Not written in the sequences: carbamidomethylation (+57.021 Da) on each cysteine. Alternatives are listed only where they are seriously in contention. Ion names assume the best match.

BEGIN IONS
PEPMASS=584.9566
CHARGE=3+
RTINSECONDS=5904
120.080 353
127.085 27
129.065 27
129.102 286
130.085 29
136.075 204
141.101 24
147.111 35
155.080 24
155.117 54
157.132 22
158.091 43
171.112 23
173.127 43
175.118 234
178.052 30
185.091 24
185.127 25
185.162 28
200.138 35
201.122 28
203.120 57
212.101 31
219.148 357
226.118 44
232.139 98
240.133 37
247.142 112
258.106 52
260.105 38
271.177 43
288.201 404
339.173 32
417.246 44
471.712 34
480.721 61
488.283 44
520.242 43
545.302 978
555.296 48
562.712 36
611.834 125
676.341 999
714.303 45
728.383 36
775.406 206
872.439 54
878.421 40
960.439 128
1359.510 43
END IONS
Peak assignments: 175.118 is y1 +R, 288.201 is y2 +L, 417.246 is y3 +E, 488.283 is y4 +A, 545.302 is y5 +G, 676.341 is y6 +M, 775.406 is y7 +V, 247.142 is b2 +VF, 158.091 is y1-NH3, 271.177 is y2-NH3, 960.439 is b9-H2O, 480.721 is b9-H2O²⁺, 219.148 is a2, 129.065 is int(GA), 173.127 is int(TV-CO), 201.122 is int(TV), 258.106 is int(GAE), 260.105 is int(MGA), 120.080 is imm. F
Interpretation: VFDKESNGTVMGAELR
Probability: 0.99
Modified residues: none
Theoretical neutral mass: 1751.8512 Da
Intensity explained: 71%
Bond coverage: 8 of 15
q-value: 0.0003
Measured neutral mass: 1751.848 Da

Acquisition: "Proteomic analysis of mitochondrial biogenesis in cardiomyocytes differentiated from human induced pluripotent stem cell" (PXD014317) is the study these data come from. Organisms in this study: Homo sapiens and Mus musculus. Sample conditions: material: iPSC-derived cardiomyocytes; time: day 12 of differentiation; extract: mitochondria-enriched protein extract. Protease used: trypsin. Acquired on Q Exactive.